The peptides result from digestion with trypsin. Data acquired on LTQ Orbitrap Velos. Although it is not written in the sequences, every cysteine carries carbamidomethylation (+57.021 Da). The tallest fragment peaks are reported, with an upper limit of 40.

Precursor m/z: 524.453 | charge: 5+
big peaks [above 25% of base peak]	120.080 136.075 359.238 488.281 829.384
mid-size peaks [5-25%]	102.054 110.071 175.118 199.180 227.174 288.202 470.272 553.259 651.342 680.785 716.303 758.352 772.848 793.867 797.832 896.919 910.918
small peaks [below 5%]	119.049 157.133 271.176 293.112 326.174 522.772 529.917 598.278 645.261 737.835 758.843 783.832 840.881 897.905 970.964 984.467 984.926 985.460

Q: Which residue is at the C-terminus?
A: Residue: arginine (R).

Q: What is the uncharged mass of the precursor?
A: Take the m/z, subtract 1.00728, multiply what remains by 5, and you get 2617.229 Da.

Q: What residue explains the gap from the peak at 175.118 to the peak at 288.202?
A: A gap of 113.084 fits leucine or isoleucine (L/I), residue mass 113.084.

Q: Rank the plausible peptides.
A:
- LLNQEHEFETHHAAYFYEAIR, probability 0.99

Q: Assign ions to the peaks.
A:
immonium E	102.054
immonium H	110.071
immonium F	120.080
immonium Y	136.075
y1+	175.118
a2+	199.180
b2+	227.174
y2-NH3+	271.176
y2+	288.202
int(YE)	293.112
y5++	326.174
y3+	359.238
y4-H2O+	470.272
y4+	488.281
b14+++	553.259
y5+	651.342
b12++	758.352
b13++	793.867
b14++	829.384
b15++	910.918

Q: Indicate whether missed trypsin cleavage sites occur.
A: None.

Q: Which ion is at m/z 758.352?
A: That peak, m/z 758.352, is b12++: the first 12 residues (LLNQEHEFETHH), charge 2+.

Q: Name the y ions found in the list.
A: y1, y2, y3, y4 and y5.

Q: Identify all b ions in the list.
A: b2, b12, b13, b14 and b15.